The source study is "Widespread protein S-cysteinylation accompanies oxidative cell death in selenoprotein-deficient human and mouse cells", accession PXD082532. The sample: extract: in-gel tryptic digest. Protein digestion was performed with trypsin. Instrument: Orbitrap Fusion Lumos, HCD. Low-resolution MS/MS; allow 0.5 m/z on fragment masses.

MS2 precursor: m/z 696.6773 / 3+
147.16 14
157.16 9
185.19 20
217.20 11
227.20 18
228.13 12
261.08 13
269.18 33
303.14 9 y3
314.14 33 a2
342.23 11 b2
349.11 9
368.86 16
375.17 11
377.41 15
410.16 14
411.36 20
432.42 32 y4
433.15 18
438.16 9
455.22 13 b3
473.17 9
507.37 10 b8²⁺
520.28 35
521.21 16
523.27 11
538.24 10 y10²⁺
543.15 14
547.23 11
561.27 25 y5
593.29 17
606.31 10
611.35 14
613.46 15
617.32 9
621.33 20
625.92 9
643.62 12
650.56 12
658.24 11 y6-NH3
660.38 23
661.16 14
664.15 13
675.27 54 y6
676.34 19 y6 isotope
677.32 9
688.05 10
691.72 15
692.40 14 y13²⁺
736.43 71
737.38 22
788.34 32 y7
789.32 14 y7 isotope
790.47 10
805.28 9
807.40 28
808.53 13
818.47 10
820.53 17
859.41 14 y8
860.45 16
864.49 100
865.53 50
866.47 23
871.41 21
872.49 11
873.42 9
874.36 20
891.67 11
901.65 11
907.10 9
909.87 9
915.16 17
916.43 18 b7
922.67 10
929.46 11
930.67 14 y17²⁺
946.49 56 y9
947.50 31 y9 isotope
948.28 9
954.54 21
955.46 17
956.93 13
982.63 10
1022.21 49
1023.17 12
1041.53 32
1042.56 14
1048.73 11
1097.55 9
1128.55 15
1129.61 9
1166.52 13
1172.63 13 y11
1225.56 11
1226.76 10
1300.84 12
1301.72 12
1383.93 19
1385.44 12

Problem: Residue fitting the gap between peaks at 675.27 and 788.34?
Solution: For a gap of 113.07, the match is leucine or isoleucine (L/I), with residue mass 113.08.

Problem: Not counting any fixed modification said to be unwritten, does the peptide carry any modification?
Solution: Yes - N-ethylmaleimide on C1.

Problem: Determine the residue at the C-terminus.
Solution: R (arginine).

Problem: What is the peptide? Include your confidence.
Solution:
1. C(+125.05)LLIHPNPESALNEEAGR - high, 99%

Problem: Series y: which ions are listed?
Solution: y3, y4, y5, y6, y7, y8, y9, y10, y11, y13 and y17.

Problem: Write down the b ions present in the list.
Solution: b2, b3, b7 and b8.

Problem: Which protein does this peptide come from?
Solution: Ubiquitin-conjugating enzyme E2 S (UBE2S, Q16763, Homo sapiens), residues 118 to 135; the same sequence is also encoded elsewhere (other genes: 2).

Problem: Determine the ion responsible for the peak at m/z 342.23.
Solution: You are looking at b2 at m/z 342.23, which corresponds to the first 2 residues (CL), charge 1+.